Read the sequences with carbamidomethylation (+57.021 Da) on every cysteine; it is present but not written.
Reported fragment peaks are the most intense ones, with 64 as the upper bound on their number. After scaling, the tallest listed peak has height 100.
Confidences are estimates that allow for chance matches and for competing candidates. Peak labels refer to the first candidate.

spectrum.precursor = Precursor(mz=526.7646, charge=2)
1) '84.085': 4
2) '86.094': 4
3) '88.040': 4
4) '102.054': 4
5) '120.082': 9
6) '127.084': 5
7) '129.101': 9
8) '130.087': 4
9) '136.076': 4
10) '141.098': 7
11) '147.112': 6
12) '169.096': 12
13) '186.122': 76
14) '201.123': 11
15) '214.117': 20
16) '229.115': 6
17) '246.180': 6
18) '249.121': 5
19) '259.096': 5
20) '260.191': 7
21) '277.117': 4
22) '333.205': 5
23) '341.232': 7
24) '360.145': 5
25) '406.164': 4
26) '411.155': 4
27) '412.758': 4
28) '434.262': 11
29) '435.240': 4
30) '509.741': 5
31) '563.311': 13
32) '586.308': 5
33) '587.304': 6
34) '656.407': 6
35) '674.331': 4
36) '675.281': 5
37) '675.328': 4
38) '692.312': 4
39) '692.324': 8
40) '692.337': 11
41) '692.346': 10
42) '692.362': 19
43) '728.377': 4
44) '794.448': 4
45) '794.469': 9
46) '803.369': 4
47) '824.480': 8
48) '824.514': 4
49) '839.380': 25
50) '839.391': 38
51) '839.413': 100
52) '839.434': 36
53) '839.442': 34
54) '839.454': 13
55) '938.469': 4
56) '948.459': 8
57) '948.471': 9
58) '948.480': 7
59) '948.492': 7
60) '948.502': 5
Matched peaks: 102.054 [imm(E)]; 120.082 [imm(F)]; 129.101 [y1-H2O+]; 130.087 [y1-NH3+]; 147.112 [y1+]; 186.122 [a2+]; 214.117 [b2+]; 246.180 [y2+]; 434.262 [y4+]; 563.311 [y5+]; 674.331 [y6-H2O+]; 675.328 [y6-NH3+]; 692.346 [y6+]; 839.413 [y7+]; 938.469 [y8+]
Peptide: NVFEETSVK (0.99)
Modified residues: none
Elemental formula: C46H73N11O17
Precursor error: -3.7 ppm
Intensity explained: 42%
Bonds covered: 7 of 8
Protein's organism: Homo sapiens
Precursor neutral mass: 1051.515 Da

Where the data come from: Material from Homo sapiens was analysed. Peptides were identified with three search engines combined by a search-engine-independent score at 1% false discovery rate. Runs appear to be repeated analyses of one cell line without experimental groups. The sample: strain: TIG-120; material: dermal fibroblast cells. The protease here was trypsin. The experiment used TripleTOF 5600 as its mass spectrometer.